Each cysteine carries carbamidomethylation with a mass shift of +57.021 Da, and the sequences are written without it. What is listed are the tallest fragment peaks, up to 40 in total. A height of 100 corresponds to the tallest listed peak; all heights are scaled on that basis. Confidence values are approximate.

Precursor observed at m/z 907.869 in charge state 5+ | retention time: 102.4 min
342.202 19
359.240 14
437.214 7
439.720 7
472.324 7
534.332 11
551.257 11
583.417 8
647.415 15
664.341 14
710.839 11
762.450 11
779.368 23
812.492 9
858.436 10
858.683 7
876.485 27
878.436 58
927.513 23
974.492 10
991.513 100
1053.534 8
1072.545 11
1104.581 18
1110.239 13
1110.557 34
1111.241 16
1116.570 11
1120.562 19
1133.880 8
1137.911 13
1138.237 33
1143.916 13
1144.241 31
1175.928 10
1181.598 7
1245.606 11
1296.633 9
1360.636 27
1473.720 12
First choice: NLLEMTFECQNLGKLTTVQIGHDNSGLLAKW[Dioxidation]LVDCVMVR
Conf.: 20%
Runners-up: NLLEM[Dioxidation]TFECQNLGKLTTVQIGHDNSGLLAKWLVDCVMVR, 5%; GGPNYQEGLRVM[Oxidation]GEVGKTTGIPIHVFGTETHMTAIVGMALGHR, 5%
Precursor neutral mass: 4534.309 Da
Explained peaks (first sequence): y6 = 779.368, y7 +V = 878.436, y7 2+ = 439.720, y8 +L = 991.513, y8-NH3 = 974.492

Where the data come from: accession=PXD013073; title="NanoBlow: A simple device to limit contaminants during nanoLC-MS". organism=Mus musculus. Sample details: material: brain tryptic digest; dose: 100 ng peptide injected. Peptides were generated by digestion with trypsin. For these measurements the instrument was Q Exactive and fragmentation was done by HCD.